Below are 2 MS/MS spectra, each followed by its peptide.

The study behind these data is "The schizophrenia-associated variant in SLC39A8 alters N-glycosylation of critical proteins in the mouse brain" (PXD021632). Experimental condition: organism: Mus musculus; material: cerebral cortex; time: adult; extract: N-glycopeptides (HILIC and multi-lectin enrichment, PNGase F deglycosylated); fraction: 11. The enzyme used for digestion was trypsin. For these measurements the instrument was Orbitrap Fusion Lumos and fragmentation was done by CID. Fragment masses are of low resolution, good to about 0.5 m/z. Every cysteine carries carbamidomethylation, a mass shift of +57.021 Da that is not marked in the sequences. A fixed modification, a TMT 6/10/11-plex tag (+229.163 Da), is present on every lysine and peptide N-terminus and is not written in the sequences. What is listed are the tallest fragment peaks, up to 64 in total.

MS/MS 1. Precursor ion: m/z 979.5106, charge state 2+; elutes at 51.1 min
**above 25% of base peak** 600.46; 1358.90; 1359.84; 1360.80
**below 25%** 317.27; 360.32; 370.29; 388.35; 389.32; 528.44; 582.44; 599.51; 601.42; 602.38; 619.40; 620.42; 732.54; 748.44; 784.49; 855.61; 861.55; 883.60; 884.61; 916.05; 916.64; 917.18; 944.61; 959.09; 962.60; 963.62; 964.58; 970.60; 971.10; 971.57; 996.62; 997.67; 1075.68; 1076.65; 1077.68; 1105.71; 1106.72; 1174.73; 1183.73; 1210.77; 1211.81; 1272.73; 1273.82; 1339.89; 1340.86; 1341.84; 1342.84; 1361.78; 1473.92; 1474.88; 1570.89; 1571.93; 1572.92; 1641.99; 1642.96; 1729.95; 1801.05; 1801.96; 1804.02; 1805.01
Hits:
* SAPDPSVITLENSWGR [firm]
Chemical formula: C83[13C]4H137N22[15N]O28
Share of listed intensity explained: 77%
Cleavages seen: 10 of 15
Measured neutral mass: 1957.007 Da
Residues the ladder does not order: P5-S6, N12-R16
Assignments: y12 (1358.90) | b4 (600.46) | y12 13C (1359.84) | y14 (1570.89) | b2 (388.35) | y14 13C (1571.93) | y5 (619.40) | b1 (317.27) | y12-H2O (1340.86) | y9 (1075.68) | a2 (360.32) | b11 (1339.89) | y8 (962.60) | b7 (883.60) | y9 13C (1076.65) | b8 (996.62) | precursor-H2O^2 (970.60) | y8 13C (963.62) | y6 (748.44) | y13 (1473.92) | y15 (1641.99) | y7 (861.55) | b4-H2O (582.44) | y5 13C (620.42) | y15 13C (1642.96) | b8 13C (997.67) | b10 (1210.77) | b7 13C (884.61) | b2 13C (389.32) | y8-H2O (944.61) | y13 13C (1474.88) | b10 13C (1211.81) | b6 (784.49)

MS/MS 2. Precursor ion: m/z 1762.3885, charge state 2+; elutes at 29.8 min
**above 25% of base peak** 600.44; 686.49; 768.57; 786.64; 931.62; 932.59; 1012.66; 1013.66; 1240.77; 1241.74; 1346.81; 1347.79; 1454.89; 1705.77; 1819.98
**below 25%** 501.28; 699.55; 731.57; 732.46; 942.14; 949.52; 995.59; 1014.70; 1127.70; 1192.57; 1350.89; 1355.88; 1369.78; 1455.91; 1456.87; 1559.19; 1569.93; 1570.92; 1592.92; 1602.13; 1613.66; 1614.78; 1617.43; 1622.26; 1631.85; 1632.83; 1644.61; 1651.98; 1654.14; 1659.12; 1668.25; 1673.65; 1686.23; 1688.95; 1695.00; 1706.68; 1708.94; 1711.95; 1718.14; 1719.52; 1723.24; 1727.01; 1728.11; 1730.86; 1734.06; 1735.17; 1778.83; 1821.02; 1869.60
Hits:
* LSAVVSYPNADSATVSYDVDLDNVLPEWVR [good]
Chemical formula: C155[13C]4H244N37[15N]O52
Share of listed intensity explained: 55%
Cleavages seen: 14 of 29
Measured neutral mass: 3522.762 Da
Residues the ladder does not order: L1-A3, P8-D11, S12-V15, S16-Y17, N23-L25, P26-R30
Assignments: y8 (1012.66) | y10 (1240.77) | b11 (1346.81) | y8 13C (1013.66) | b6-H2O (768.57) | b7-H2O (931.62) | y15 (1819.98) | y10 13C (1241.74) | b11 13C (1347.79) | y5 (686.49) | b6 (786.64) | b4 (600.44) | y12 (1454.89) | b5 (699.55) | y15 13C (1821.02) | y12 13C (1455.91) | y9 (1127.70) | b7 (949.52) | y8-NH3 (995.59) | y13 (1569.93) | b3 (501.28) | y11 (1355.88) | y24^2 (1369.78)